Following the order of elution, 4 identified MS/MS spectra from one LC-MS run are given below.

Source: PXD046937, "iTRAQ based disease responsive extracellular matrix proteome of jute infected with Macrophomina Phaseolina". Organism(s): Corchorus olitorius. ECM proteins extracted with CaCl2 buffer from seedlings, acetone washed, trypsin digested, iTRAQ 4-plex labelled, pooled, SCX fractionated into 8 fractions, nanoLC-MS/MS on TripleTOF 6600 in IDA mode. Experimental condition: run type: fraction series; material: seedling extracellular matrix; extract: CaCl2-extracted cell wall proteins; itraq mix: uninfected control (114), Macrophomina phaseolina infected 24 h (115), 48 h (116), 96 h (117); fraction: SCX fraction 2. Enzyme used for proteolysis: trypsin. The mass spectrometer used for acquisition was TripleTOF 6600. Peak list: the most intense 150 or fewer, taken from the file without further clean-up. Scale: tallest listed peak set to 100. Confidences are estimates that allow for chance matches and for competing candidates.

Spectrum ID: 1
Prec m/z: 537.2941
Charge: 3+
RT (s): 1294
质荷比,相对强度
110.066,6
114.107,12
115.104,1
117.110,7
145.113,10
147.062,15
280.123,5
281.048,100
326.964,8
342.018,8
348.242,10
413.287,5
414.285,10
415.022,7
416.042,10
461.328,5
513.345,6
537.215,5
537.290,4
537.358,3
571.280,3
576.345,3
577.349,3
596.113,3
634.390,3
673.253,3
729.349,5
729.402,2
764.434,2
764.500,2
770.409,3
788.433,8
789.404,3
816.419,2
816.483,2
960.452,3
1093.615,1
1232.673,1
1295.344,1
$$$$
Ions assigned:
- y2, 348.242
- y3, 461.328
- y4, 576.345
- y6, 788.433
- b3, 414.285
- b4, 513.345
- y6-H2O, 770.409
- tag reporter, 114.107
- tag reporter, 115.104
- tag reporter, 117.110
Best match: [iTRAQ4plex]-AVVVHGDPDDLGK[iTRAQ4plex]
Reliability: 0.99
Not ruled out: none in contention
Calculated mass: 1608.8715 Da | Measured neutral mass: 1608.860 Da

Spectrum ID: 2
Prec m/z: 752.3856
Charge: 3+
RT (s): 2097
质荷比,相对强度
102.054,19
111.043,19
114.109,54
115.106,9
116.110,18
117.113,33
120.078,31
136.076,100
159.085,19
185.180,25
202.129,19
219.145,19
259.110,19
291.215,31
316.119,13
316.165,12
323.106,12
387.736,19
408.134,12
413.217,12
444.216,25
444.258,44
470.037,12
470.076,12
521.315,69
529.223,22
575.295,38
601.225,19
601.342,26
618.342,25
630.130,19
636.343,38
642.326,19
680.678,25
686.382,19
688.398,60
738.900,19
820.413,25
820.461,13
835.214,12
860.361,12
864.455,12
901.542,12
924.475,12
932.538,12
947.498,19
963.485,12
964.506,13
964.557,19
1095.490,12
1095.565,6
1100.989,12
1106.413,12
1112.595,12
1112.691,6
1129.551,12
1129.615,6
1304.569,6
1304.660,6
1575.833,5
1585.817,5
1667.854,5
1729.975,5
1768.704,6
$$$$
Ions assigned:
- y1, 291.215
- y3, 521.315
- y4, 636.343
- y7, 964.506
- b1, 202.129
- b3, 444.258
- b4, 575.295
- y7-NH3, 947.498
- imm E, 102.054
- imm Y, 136.076
- tag reporter, 114.109
- tag reporter, 115.106
- tag reporter, 116.110
- tag reporter, 117.113
Best match: [iTRAQ4plex]-GIEMIYEDPVTNIDTEK[iTRAQ4plex]
Reliability: 0.90
Not ruled out: none in contention
Calculated mass: 2254.1283 Da | Measured neutral mass: 2254.135 Da

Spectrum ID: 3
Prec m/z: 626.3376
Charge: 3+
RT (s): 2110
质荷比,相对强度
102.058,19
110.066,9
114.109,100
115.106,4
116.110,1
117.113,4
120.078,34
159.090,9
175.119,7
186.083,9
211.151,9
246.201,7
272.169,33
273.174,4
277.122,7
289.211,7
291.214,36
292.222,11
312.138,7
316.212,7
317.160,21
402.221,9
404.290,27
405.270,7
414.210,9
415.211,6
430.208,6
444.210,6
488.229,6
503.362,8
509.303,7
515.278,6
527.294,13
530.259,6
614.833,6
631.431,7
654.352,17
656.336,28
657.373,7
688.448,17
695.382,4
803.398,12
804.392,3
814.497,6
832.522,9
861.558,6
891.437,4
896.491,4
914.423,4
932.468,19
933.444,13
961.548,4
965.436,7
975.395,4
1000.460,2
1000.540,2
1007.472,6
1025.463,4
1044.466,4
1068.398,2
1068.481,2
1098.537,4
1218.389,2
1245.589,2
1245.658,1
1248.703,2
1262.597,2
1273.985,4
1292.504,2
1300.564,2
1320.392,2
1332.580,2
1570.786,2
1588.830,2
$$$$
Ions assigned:
- y1, 291.214
- y3, 503.362
- y4, 631.431
- y4 2+, 316.212
- y5, 688.448
- b2, 317.160
- b3, 414.210
- b4, 527.294
- b5, 656.336
- b6, 803.398
- y7-H2O, 814.497
- b7-H2O, 914.423
- imm F, 120.078
- tag reporter, 114.109
- tag reporter, 115.106
- tag reporter, 116.110
- tag reporter, 117.113
- b3 isotope, 415.211
Best match: [iTRAQ4plex]-GDPIEFELGSGQVIK[iTRAQ4plex]
Reliability: 0.90
Not ruled out: none in contention
Calculated mass: 1876.0186 Da | Measured neutral mass: 1875.991 Da

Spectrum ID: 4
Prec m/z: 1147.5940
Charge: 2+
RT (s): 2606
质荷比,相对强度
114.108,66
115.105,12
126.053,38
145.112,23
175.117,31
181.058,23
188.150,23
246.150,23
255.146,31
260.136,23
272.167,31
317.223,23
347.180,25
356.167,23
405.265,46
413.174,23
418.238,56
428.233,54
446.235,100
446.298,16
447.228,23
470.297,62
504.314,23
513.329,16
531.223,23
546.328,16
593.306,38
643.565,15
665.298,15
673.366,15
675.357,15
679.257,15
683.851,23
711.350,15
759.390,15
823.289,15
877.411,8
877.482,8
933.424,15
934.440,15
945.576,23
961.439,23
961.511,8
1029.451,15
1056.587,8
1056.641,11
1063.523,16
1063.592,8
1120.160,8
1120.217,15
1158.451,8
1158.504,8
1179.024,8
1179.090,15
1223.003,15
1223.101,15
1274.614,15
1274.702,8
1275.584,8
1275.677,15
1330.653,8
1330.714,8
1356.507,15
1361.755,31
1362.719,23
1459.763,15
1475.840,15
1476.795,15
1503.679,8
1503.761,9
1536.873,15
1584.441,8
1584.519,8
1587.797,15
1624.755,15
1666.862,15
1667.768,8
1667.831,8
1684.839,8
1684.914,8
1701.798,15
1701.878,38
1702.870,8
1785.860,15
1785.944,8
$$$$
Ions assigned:
- y1, 175.117
- y2, 272.167
- y10, 1056.587
- y12, 1274.702
- y13, 1361.755
- y16, 1701.878
- b1, 260.136
- b3, 446.235
- b4, 593.306
- b7, 933.424
- y2-NH3, 255.146
- y15-NH3, 1587.797
- y16-NH3, 1684.839
- b3-H2O, 428.233
- a3, 418.238
- tag reporter, 114.108
- tag reporter, 115.105
- y16 isotope, 1702.870
Best match: [iTRAQ4plex]-DSVFPENSAFLTGVTDVVPR
Reliability: 0.90
Not ruled out: none in contention
Calculated mass: 2293.1712 Da | Measured neutral mass: 2293.173 Da